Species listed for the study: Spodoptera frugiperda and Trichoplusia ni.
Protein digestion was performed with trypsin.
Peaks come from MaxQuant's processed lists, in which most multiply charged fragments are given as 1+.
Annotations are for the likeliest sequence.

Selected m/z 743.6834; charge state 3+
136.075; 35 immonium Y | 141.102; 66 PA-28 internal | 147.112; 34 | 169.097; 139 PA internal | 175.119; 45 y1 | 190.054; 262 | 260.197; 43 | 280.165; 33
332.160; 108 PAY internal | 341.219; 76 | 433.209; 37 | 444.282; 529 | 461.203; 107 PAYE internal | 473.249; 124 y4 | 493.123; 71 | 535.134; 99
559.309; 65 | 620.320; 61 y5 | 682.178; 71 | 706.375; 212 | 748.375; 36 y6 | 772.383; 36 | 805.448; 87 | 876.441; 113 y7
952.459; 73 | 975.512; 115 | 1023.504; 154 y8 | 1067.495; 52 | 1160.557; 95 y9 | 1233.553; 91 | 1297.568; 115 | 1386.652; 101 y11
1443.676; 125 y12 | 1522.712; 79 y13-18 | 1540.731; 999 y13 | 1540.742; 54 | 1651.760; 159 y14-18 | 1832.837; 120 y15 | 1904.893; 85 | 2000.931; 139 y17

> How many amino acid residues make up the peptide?
19 residues in total.

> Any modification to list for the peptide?
Modified: yes (acetylation on the N-terminus).

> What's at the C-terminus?
R (arginine).

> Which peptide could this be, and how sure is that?
(+42.01)-SVPAYEPGPEHFQQFPSNR
How sure: 99%

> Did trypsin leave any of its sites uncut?
The peptide contains none.

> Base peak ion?
You are looking at y13 at m/z 1540.731, which corresponds to the last 13 residues (PGPEHFQQFPSNR), charge 1+.